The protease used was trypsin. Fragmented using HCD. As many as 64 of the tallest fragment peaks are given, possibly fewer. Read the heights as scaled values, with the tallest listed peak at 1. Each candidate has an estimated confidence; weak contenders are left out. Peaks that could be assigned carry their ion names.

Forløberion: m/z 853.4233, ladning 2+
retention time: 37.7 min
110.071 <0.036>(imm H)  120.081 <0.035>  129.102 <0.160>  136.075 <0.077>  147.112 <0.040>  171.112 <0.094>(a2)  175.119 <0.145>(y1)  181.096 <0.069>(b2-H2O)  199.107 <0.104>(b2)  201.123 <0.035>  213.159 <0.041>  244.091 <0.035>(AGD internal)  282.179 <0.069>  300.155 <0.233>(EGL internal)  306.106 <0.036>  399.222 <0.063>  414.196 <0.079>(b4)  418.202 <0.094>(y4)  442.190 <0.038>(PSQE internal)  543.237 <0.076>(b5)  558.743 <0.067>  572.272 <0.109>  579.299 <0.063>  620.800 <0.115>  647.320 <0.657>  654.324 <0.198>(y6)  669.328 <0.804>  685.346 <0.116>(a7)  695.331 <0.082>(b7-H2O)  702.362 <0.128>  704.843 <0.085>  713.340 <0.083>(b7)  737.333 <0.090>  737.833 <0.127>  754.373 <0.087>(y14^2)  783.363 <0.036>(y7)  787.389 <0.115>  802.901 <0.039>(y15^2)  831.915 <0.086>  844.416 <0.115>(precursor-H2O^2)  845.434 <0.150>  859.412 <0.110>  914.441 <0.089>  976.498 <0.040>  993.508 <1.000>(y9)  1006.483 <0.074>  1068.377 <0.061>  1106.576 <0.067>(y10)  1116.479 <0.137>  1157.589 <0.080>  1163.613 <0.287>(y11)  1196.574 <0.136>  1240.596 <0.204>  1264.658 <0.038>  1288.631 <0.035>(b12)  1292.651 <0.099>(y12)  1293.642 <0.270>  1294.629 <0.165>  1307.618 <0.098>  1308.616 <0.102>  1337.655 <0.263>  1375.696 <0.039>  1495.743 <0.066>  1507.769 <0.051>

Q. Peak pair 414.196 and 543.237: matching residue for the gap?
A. Observed 129.041, residue mass 129.043, matched to glutamate (E).

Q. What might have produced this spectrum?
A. TPSQEGLPLEHVAGDR (confidence 90%)

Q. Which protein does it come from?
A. tRNA (uracil-5-)-methyltransferase homolog A (TRMT2A, Q8IZ69), residues 376 to 391.

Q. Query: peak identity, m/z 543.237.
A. What appears at m/z 543.237 is b5, namely the first 5 residues (TPSQE), charge 1+.

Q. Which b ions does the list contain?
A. b2, b4, b5, b7 and b12.

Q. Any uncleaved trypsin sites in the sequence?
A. No missed sites.